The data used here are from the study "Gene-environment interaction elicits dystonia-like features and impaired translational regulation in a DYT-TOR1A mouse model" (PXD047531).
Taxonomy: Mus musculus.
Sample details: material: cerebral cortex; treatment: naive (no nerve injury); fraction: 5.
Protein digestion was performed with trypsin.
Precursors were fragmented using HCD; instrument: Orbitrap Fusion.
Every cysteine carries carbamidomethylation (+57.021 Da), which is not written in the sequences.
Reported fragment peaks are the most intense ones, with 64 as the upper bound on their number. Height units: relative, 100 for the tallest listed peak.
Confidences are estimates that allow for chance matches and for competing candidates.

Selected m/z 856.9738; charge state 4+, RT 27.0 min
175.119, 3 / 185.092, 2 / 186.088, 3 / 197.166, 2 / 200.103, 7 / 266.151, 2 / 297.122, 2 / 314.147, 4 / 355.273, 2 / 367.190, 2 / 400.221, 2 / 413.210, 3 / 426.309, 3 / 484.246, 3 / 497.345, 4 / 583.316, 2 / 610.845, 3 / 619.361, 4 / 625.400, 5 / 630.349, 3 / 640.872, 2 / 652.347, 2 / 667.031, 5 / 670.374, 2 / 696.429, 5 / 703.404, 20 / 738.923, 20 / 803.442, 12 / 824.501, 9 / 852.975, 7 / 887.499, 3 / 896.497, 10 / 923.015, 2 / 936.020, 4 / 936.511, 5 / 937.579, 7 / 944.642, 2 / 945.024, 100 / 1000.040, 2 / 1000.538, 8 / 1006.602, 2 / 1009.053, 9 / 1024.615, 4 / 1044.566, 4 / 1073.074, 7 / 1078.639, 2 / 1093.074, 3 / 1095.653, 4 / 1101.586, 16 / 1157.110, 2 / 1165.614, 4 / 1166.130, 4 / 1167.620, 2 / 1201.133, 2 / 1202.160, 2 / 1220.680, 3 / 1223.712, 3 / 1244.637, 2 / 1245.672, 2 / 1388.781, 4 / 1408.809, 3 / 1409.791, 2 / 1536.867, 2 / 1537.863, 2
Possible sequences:
1. KILAAQAQLSAQGGAQPSVEAPAPPRPTATQLTR (near certain)
Chemical formula: C148H250N46O47
Calculated monoisotopic mass: 3423.8586 Da
Explained intensity: 90%
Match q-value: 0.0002
Source protein: Mitochondrial glutamate carrier 1 (Slc25a22, Q9D6M3)
Protein's organism: Mus musculus
Precursor neutral mass: 3423.866 Da
Ion assignments:
175.119,y1
185.092,int PS
186.088,int QG
200.103,int AQ
266.151,int PAP
314.147,int AQGG
355.273,b3
400.221,int AQLS
426.309,b4
497.345,b5
610.845,y11-NH3++
619.361,y11++
625.400,b6
630.349,y18+++
640.872,b13++
696.429,b7
703.404,y13++
738.923,y14++
803.442,y15++
824.501,b8
852.975,y16++
887.499,y8
896.497,y17++
936.020,y18-H2O++
936.511,b29+++
937.579,b9
945.024,y18++
1000.040,y19-H2O++
1000.538,y30+++
1006.602,b10-H2O
1009.053,y19++
1024.615,b10
1044.566,y20++
1073.074,y21++
1078.639,b11-NH3
1093.074,y22-NH3++
1095.653,b11
1101.586,y22++
1157.110,y23-NH3++
1165.614,y23++
1201.133,y24++
1220.680,y11-NH3
1223.712,b12
1244.637,y25++
1388.781,y13-NH3
1408.809,b15
1536.867,b16
1537.863,b16 isotope